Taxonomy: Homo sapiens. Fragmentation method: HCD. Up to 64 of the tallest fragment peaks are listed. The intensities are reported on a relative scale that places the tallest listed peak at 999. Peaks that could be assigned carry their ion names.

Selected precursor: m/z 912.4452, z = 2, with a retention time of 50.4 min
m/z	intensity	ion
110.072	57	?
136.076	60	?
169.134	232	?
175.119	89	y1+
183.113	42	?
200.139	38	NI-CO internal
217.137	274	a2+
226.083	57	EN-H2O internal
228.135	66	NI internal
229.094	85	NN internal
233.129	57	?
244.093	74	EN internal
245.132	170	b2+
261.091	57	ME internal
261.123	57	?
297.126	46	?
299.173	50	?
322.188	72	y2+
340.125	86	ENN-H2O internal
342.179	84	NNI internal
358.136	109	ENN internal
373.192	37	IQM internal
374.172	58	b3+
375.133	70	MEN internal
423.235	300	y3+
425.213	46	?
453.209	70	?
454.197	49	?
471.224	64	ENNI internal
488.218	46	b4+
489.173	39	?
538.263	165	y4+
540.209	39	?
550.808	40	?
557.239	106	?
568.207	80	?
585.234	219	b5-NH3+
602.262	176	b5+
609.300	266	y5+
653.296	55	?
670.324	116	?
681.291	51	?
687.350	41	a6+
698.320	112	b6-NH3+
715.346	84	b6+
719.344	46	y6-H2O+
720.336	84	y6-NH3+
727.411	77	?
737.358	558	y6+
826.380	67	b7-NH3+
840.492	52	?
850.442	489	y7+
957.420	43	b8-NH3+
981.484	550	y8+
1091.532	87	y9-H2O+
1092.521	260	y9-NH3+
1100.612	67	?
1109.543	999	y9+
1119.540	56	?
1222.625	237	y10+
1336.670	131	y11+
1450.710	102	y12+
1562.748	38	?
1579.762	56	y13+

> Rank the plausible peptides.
{"LMENNIQMIQADTFR": "near certain"}

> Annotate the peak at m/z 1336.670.
The peak at m/z 1336.670 is the ion y11+, which here means the last 11 residues (NIQMIQADTFR), charge 1+.

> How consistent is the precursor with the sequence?
The computed m/z is 912.4426; the error is therefore +2.9 ppm.